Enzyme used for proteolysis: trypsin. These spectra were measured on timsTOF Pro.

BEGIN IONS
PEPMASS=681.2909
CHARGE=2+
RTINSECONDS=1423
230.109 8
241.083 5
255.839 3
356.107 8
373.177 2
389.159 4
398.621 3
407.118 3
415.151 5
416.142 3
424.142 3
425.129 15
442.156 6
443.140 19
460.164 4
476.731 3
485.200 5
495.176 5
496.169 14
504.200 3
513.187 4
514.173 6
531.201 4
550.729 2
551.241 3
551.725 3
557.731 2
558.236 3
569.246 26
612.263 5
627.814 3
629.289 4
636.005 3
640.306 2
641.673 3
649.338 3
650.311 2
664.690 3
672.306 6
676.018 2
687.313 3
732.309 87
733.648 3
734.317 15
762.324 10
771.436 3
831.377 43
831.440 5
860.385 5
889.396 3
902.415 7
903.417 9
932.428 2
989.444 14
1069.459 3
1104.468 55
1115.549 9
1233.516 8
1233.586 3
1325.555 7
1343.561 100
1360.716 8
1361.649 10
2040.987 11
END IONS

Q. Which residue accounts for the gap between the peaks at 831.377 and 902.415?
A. Spacing 71.038 -> alanine (A), residue mass 71.037.

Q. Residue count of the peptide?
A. The peptide has 11 residues.

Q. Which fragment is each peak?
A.
y4+ 569.246
y5+ +Y 732.309
y6+ +V 831.377
y7+ +A 902.415
y8+ +S 989.444
y9+ +D 1104.468
y10+ +E 1233.516
b4+ 460.164
b5+ +A 531.201
y3-NH3+ 389.159
b2-NH3+ 241.083
b3-NH3+ 356.107
b4-H2O+ 442.156
b4-NH3+ 443.140
b5-H2O+ 513.187
b5-NH3+ 514.173
b6-H2O+ 612.263
a2+ 230.109

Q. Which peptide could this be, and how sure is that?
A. QEDSAVYYC[Carbamidomethyl]AR (99%)

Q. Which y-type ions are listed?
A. y4, y5, y6, y7, y8, y9 and y10.

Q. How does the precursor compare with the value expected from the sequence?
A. theoretical_mz=681.2932; error=-3.3 ppm.

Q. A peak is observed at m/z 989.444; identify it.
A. That's y8+ at m/z 989.444, in other words the last 8 residues (SAVYYCAR), charge 1+.

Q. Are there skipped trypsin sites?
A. Zero missed sites.